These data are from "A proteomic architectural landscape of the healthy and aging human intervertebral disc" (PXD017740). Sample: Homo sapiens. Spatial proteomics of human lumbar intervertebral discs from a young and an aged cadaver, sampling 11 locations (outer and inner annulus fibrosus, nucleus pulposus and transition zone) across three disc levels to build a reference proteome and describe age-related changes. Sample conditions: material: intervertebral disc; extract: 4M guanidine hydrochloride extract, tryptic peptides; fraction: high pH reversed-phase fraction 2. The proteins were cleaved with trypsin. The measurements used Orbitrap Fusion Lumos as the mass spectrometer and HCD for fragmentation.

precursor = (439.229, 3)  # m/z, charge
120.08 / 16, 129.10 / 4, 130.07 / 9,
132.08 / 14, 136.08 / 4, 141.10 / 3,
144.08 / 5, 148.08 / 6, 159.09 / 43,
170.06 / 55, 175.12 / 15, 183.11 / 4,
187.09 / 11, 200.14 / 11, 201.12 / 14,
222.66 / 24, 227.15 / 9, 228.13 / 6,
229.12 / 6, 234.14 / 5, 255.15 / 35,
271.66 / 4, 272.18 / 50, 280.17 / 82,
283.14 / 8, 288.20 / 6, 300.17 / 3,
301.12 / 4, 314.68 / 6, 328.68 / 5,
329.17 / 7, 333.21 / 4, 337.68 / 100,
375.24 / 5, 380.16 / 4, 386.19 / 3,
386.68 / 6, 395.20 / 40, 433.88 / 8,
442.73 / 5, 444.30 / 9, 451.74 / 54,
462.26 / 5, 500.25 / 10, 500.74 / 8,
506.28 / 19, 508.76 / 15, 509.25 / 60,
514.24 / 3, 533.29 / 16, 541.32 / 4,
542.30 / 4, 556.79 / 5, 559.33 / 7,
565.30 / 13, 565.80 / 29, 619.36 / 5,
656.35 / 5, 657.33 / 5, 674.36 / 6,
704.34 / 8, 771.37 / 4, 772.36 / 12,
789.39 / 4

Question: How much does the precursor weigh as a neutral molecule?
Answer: 1314.665 Da, which is the difference m/z − 1.00728 multiplied by 3.

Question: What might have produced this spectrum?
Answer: WINLDN(deam)N(deam)RIR (prob. 0.99)

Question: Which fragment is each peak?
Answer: 159.09 immonium W; 175.12 y1; 201.12 int LD-CO; 222.66 y3(2+); 228.13 int IN; 229.12 int LD; 271.66 y4-NH3(2+); 272.18 a2; 280.17 y4(2+); 288.20 y2; 300.17 b2; 329.17 y5-NH3(2+); 337.68 y5(2+); 386.19 y6-H2O(2+); 386.68 y6-NH3(2+); 395.20 y6(2+); 442.73 y7-H2O(2+); 444.30 y3; 451.74 y7(2+); 500.25 y8-NH3(2+); 508.76 y8(2+); 541.32 y4-H2O; 542.30 y4-NH3; 556.79 y9-NH3(2+); 559.33 y4; 565.30 y9(2+); 657.33 y5-NH3; 674.36 y5; 771.37 y6-H2O; 772.36 y6-NH3; 789.39 y6

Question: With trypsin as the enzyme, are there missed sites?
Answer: Missed cleavages: 1; C-terminal to R8.

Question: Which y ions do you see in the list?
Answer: y1, y2, y3, y4, y5, y6, y7, y8 and y9.